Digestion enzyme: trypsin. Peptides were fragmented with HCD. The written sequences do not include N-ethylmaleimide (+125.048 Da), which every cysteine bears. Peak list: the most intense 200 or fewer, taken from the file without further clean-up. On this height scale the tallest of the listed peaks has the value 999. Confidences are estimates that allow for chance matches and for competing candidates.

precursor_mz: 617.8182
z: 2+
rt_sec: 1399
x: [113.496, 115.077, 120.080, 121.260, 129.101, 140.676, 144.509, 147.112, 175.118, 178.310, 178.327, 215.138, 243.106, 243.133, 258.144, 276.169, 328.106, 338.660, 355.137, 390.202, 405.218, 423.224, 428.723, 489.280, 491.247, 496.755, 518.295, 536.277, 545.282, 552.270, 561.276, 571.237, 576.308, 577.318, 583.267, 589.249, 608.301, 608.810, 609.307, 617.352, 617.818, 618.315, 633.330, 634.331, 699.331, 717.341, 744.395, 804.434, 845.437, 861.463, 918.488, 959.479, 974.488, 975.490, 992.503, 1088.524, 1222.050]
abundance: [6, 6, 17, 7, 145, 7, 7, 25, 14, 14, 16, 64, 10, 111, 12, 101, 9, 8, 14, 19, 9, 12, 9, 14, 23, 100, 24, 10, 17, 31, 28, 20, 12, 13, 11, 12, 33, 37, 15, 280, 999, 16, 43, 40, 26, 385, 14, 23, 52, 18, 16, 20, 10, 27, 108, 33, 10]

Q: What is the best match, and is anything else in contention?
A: LEFKPESQEK
Probability correct: 0.99

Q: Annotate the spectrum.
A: imm. F = 120.080, y(1)-H2O+ = 129.101, y(1)+ = 147.112, a(2)+ = 215.138, b(2)+ = 243.133, y(2)-H2O+ = 258.144, FK internal = 276.169, b(3)+ = 390.202, y(7)++ = 423.224, y(4)+ = 491.247, y(8)++ = 496.755, b(4)+ = 518.295, y(9)-H2O++ = 552.270, y(9)++ = 561.276, PESQE internal = 571.237, parent-H2O++ = 608.810, parent-H2O++ isotope = 609.307, parent++ = 617.818, parent++ isotope = 618.315, y(6)-H2O+ = 699.331, y(6)+ = 717.341, b(6)+ = 744.395, y(7)+ = 845.437, b(8)+ = 959.479, y(8)-H2O+ = 974.488, y(8)-NH3+ = 975.490, y(8)+ = 992.503, b(9)+ = 1088.524

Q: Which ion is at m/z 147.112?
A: m/z 147.112, ion y(1)+, the last residue (K), charge 1+.

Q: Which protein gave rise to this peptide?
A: Succinate--CoA ligase [ADP-forming] subunit beta, mitochondrial (RHTO0S_02e07954g, A0A061AH13, Rhodotorula toruloides), residues 201 to 210 (other genes whose proteins hold it: 2).

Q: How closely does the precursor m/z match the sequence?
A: Calc. m/z 617.8193, error -1.8 ppm.